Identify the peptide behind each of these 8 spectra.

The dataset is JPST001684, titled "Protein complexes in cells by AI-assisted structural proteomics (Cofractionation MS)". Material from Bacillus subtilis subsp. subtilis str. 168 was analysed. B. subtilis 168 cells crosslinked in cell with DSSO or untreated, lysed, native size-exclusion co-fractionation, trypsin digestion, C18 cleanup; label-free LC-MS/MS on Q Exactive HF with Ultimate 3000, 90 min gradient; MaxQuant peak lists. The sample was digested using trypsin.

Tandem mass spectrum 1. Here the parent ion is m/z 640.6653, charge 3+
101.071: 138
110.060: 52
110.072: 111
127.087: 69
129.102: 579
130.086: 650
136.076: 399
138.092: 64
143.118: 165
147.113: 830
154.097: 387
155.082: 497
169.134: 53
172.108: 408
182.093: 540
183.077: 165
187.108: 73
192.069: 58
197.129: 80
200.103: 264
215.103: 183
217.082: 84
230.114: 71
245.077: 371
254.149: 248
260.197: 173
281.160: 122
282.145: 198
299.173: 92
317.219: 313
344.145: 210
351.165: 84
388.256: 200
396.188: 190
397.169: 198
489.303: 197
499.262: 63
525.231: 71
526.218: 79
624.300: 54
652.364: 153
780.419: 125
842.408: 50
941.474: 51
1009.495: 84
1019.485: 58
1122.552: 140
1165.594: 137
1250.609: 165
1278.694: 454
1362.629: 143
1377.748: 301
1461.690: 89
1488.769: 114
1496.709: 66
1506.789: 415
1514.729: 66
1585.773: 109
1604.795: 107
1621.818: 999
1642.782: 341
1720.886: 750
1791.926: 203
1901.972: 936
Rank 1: QAVDEVLRNDQYTAGIK
How sure: near certain, 99%
Mass error: -0.4 ppm | Backbone bonds with an ion: 14 of 16 | Precursor neutral mass: 1918.974 Da
Fragment ions: 101.07 -> a_1, 129.10 -> y_1-H2O, 130.09 -> y_1-NH3, 136.08 -> imm(Y), 147.11 -> y_1, 172.11 -> a_2, 182.09 -> b_2-H2O, 183.08 -> b_2-NH3, 187.11 -> internal VD-CO, 200.10 -> b_2, 215.10 -> internal VD, 217.08 -> internal DE-CO, 230.11 -> internal TAG, 245.08 -> internal DE, 260.20 -> y_2, 281.16 -> b_3-H2O, 282.15 -> b_3-NH3, 299.17 -> b_3, 317.22 -> y_3, 344.15 -> internal VDE, 388.26 -> y_4, 396.19 -> b_4-H2O, 397.17 -> b_4-NH3, 489.30 -> y_5, 499.26 -> internal LRND, 525.23 -> b_5-H2O, 526.22 -> b_5-NH3, 624.30 -> b_6-H2O, 652.36 -> y_6, 780.42 -> y_7, 1009.50 -> y_9, 1122.55 -> b_10-H2O, 1165.59 -> y_10, 1250.61 -> b_11-H2O, 1377.75 -> y_12, 1488.77 -> y_13-H2O, 1506.79 -> y_13, 1514.73 -> b_13-H2O, 1585.77 -> b_14-H2O, 1604.80 -> y_14-NH3, 1621.82 -> y_14, 1642.78 -> b_15-H2O, 1720.89 -> y_15, 1791.93 -> y_16

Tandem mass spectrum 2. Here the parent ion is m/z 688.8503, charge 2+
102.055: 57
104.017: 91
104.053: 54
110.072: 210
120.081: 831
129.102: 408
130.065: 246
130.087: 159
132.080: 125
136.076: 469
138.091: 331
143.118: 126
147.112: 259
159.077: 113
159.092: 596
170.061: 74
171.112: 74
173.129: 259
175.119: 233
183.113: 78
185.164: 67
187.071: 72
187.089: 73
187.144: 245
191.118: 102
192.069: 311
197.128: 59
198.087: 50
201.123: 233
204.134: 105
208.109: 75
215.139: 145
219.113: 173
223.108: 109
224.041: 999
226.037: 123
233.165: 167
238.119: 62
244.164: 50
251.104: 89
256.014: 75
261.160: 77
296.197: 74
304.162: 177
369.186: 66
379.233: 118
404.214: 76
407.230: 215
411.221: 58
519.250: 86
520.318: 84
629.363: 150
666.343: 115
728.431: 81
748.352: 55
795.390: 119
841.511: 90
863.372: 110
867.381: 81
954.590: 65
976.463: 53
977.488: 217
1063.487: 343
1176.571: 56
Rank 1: VTISLDSLEDER
How sure: near certain, 99%
Mass error: +2.1 ppm | Backbone bonds with an ion: 7 of 11 | Precursor neutral mass: 1375.686 Da
Fragment ions: 102.06 -> imm(E), 173.13 -> a_2, 175.12 -> y_1, 183.11 -> b_2-H2O, 201.12 -> b_2, 296.20 -> b_3-H2O, 304.16 -> y_2, 629.36 -> b_6, 748.35 -> y_6, 863.37 -> y_7, 976.46 -> y_8, 1063.49 -> y_9, 1176.57 -> y_10

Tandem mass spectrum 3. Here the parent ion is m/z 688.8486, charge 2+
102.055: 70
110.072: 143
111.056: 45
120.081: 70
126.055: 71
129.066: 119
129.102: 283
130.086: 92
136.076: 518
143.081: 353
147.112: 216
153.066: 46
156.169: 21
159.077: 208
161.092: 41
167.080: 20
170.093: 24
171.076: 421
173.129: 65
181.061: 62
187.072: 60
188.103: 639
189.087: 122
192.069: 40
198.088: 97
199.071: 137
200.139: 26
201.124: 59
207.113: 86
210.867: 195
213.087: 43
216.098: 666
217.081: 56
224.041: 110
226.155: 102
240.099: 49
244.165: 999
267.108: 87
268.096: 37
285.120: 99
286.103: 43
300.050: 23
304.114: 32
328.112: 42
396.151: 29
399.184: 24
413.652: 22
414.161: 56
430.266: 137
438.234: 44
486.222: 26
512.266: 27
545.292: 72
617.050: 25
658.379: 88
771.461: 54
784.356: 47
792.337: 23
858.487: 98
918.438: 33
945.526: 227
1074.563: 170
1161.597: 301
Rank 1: NTSESSLLDSVPK
How sure: near certain, 99%
Mass error: -0.3 ppm | Backbone bonds with an ion: 10 of 12 | Precursor neutral mass: 1375.683 Da
Fragment ions: 102.06 -> imm(E), 129.10 -> y_1-H2O, 130.09 -> y_1-NH3, 147.11 -> y_1, 161.09 -> internal TS-CO, 171.08 -> internal TS-H2O, 173.13 -> internal SL-CO, 188.10 -> a_2, 189.09 -> internal TS, 198.09 -> b_2-H2O, 199.07 -> b_2-NH3, 201.12 -> internal SL, 216.10 -> b_2, 217.08 -> internal SE, 226.16 -> y_2-H2O, 244.17 -> y_2, 285.12 -> b_3-H2O, 286.10 -> b_3-NH3, 304.11 -> internal SES, 399.18 -> internal DSVP, 414.16 -> b_4-H2O, 430.27 -> y_4, 545.29 -> y_5, 658.38 -> y_6, 771.46 -> y_7, 858.49 -> y_8, 945.53 -> y_9, 1074.56 -> y_10, 1161.60 -> y_11

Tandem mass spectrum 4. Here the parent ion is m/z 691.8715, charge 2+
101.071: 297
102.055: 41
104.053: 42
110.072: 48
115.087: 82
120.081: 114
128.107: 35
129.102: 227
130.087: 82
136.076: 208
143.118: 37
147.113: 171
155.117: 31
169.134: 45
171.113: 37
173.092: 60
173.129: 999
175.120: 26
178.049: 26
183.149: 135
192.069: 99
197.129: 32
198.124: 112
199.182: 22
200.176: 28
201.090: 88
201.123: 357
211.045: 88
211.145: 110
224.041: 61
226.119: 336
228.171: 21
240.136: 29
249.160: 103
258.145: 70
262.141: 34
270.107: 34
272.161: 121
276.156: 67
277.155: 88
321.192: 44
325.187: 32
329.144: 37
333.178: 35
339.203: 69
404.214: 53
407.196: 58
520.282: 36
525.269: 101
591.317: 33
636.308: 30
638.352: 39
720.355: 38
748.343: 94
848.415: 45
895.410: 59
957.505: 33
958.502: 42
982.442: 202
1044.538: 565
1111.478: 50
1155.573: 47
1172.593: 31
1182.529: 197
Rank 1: LPQPVQEAIMEK
How sure: near certain, 99%
Mass error: +0.7 ppm | Backbone bonds with an ion: 9 of 11 | Precursor neutral mass: 1381.728 Da
Fragment ions: 101.07 -> imm(Q), 102.06 -> imm(E), 104.05 -> imm(M), 129.10 -> y_1-H2O, 130.09 -> y_1-NH3, 147.11 -> y_1, 183.15 -> a_2, 211.15 -> b_2, 258.15 -> y_2-H2O, 276.16 -> y_2, 321.19 -> b_3-H2O, 325.19 -> internal QPV, 329.14 -> internal QEA, 339.20 -> b_3, 407.20 -> y_3, 520.28 -> y_4, 525.27 -> internal PVQEA, 591.32 -> y_5, 638.35 -> internal PVQEAI, 720.36 -> y_6, 848.42 -> y_7, 1044.54 -> y_9, 1155.57 -> y_10-NH3, 1172.59 -> y_10

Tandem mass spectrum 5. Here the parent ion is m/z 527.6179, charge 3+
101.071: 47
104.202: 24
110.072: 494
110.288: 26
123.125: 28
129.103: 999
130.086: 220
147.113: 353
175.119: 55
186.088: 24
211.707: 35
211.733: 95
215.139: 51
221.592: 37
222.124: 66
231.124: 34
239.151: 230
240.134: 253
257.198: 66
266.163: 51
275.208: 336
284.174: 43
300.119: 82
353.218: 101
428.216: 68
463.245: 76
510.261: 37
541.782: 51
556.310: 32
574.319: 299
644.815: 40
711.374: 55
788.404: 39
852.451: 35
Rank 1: QKLESGQVHPSDKK
How sure: very likely, 90%
Mass error: +0.0 ppm | Backbone bonds with an ion: 5 of 13 | Precursor neutral mass: 1579.832 Da
Fragment ions: 101.07 -> a_1, 110.07 -> imm(H), 129.10 -> y_1-H2O, 130.09 -> y_1-NH3, 147.11 -> y_1, 186.09 -> internal GQ, 239.15 -> b_2-H2O, 240.13 -> b_2-NH3, 257.20 -> y_2-H2O, 275.21 -> y_2, 300.12 -> internal PSD, 353.22 -> b_3-NH3, 428.22 -> internal PSDK, 541.78 -> y_10++, 556.31 -> y_5-H2O, 574.32 -> y_5, 644.82 -> b_12-H2O++, 711.37 -> y_6, 852.45 -> b_8-H2O

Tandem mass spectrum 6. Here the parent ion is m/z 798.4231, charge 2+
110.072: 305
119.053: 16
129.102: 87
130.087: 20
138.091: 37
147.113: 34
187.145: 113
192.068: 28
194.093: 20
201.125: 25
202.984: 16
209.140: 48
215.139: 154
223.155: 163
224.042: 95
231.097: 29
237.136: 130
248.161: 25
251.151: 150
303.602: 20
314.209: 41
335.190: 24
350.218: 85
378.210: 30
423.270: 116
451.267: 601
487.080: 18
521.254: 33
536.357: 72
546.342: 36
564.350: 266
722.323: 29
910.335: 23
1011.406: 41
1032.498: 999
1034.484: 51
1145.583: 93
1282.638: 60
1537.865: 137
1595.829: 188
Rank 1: TIVHIPNVNSGESTK
How sure: near certain, 99%
Mass error: +0.1 ppm | Backbone bonds with an ion: 8 of 14 | Precursor neutral mass: 1594.832 Da
Fragment ions: 110.07 -> imm(H), 129.10 -> y_1-H2O, 130.09 -> y_1-NH3, 147.11 -> y_1, 187.15 -> a_2, 209.14 -> internal VH-CO, 215.14 -> b_2, 223.16 -> internal HI-CO, 237.14 -> internal VH, 248.16 -> y_2, 251.15 -> internal HI, 314.21 -> b_3, 335.19 -> y_3, 350.22 -> internal IVH, 423.27 -> a_4, 451.27 -> b_4, 521.25 -> y_5, 536.36 -> a_5, 546.34 -> b_5-H2O, 564.35 -> b_5, 1032.50 -> y_10, 1145.58 -> y_11, 1282.64 -> y_12

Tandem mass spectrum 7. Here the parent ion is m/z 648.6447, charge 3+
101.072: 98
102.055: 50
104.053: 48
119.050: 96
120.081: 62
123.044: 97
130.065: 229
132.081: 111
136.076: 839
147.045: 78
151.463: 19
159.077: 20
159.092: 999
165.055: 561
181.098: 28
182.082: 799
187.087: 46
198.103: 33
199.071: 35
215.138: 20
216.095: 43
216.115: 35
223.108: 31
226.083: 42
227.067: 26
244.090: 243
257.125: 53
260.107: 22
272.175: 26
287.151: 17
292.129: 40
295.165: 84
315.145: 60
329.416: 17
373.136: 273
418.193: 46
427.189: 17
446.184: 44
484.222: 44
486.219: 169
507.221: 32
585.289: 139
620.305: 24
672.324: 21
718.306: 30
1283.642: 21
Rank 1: NEELVSYQQLMAGWIY
How sure: very likely, 90%
Mass error: -0.6 ppm | Backbone bonds with an ion: 7 of 15 | Precursor neutral mass: 1942.912 Da
Fragment ions: 101.07 -> imm(Q), 102.06 -> imm(E), 104.05 -> imm(M), 136.08 -> imm(Y), 159.09 -> imm(W), 182.08 -> y_1, 216.10 -> a_2, 226.08 -> b_2-H2O, 227.07 -> b_2-NH3, 244.09 -> b_2, 257.13 -> internal QQ, 260.11 -> internal MAG, 292.13 -> internal YQ, 295.17 -> y_2, 315.15 -> internal AGW, 373.14 -> b_3, 446.18 -> internal MAGW, 486.22 -> b_4, 507.22 -> internal SYQQ, 585.29 -> b_5, 672.32 -> b_6

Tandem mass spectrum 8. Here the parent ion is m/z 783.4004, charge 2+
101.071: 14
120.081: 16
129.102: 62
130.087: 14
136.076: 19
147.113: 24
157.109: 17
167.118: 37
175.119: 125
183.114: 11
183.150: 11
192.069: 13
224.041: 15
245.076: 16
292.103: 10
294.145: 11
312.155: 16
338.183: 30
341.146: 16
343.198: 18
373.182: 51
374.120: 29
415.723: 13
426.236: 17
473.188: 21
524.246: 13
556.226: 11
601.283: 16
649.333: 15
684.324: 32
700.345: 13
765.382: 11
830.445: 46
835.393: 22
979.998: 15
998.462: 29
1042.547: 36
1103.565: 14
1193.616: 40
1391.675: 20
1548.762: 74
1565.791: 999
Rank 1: RTDLIQSVEFSDR
How sure: very likely, 90%
Mass error: +1.1 ppm | Backbone bonds with an ion: 3 of 12 | Precursor neutral mass: 1564.786 Da
Fragment ions: 101.07 -> imm(Q), 120.08 -> imm(F), 157.11 -> y_1-H2O, 175.12 -> y_1, 373.18 -> b_3, 524.25 -> y_4, 1042.55 -> b_9, 1193.62 -> y_10, 1391.68 -> b_12, 1565.79 -> parent